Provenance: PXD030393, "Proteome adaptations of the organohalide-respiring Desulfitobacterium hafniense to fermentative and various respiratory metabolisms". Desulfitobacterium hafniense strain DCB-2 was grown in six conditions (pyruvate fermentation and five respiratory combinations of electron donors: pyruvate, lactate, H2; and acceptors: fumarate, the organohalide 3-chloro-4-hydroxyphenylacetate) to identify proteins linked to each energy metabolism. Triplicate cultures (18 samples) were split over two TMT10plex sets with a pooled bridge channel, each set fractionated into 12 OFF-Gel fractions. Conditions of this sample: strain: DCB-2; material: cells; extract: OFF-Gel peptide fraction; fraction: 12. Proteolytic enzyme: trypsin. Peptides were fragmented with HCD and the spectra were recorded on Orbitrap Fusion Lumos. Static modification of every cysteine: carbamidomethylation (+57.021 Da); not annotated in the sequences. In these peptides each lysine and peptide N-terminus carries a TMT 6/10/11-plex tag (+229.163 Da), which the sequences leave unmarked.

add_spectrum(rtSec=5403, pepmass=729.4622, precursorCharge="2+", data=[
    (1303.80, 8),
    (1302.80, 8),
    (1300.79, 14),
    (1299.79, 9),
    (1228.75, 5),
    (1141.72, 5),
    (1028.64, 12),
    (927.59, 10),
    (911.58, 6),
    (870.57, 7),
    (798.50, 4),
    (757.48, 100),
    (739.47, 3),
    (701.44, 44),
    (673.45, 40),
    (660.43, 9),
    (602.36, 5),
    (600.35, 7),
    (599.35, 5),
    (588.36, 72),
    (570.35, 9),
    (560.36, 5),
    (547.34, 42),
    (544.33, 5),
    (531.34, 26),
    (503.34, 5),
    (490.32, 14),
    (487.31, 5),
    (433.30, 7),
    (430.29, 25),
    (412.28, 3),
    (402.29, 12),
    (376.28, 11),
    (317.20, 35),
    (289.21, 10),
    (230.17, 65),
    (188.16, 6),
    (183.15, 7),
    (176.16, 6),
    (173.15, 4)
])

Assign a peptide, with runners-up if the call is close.
SLTGLPIGGGK - very strong, 99%

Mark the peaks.
tag ion 230.17, a1 289.21, b1 317.20, y1 376.28, a2 402.29, b2-H2O 412.28, b2 430.29, y2 433.30, y3 490.32, a3 503.34, b3 531.34, y4 547.34, a4 560.36, b4-H2O 570.35, b4 588.36, y5 660.43, a5 673.45, b5 701.44, y6 757.48, b6 798.50, y7 870.57, b7 911.58, y8 927.59, y9 1028.64, y10 1141.72

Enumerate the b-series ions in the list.
b1, b2, b3, b4, b5, b6 and b7.

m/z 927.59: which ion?
The peak at m/z 927.59 is assigned to y8, which represents the last 8 residues (GLPIGGGK), charge 1+.